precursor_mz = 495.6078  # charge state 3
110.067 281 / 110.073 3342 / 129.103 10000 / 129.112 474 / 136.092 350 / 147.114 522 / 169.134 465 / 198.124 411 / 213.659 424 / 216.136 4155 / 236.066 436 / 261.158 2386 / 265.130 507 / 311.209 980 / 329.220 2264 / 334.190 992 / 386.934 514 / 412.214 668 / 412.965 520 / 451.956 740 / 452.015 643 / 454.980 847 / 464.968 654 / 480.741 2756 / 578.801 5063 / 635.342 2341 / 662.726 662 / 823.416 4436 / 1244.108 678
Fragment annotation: 147.114 y1+; 261.158 y2+; 823.416 y7+; 412.214 y7++; 480.741 y8++; 578.801 y10++; 635.342 y11++; 216.136 b2+; 329.220 b3+; 129.103 y1-H2O+; 198.124 b2-H2O+; 311.209 b3-H2O+; 334.190 internal PVH; 110.073 immonium H
Top candidate: SKIPVHPNDHVNK
Confidence: high
Other candidates: nothing close
Mods: none | Elemental formula: C65H105N21O19 | Share of listed intensity explained: 83% | Source protein: Fumarate hydratase, mitochondrial (FH, P07954) | Observed mass: 1483.802 Da

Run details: The sample material stems from Homo sapiens. Method used for fragmentation: HCD.